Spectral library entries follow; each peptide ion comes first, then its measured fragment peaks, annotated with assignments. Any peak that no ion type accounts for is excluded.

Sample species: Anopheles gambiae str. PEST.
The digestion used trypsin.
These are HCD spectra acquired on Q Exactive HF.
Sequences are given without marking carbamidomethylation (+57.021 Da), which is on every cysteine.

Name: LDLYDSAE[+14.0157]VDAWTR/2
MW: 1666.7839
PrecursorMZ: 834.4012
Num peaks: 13
136.076 74 immonium Y
201.123 23 a2+
229.118 82 b2+
342.203 56 b3+
462.250 23 y3+
533.284 100 y4+
648.311 19 y5+
747.375 28 y6+
890.431 63 y7+
961.466 67 y8+
1048.500 81 y9+
1163.532 90 y10+
1326.581 57 y11+
Match confidence: high, 90%

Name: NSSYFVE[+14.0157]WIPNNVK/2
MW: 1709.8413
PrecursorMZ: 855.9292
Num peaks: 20
120.081 11 immonium F
130.086 5 y1-NH3+
136.075 7 immonium Y
174.087 4 a2+
202.082 24 b2+
271.103 23 b3-H2O+
289.116 3 b3+
311.139 4 YF internal
326.145 18 PNN internal
390.202 3 FVE[+14.0157] internal
425.212 15 PNNV internal
434.164 6 b4-H2O+
554.294 11 y5-NH3+
571.321 100 y5+
582.220 4 b5-NH3+
684.403 13 y6+
870.477 12 y7+
1013.541 15 y8+
1112.607 5 y9+
1259.676 4 y10+
Match confidence: high, 90%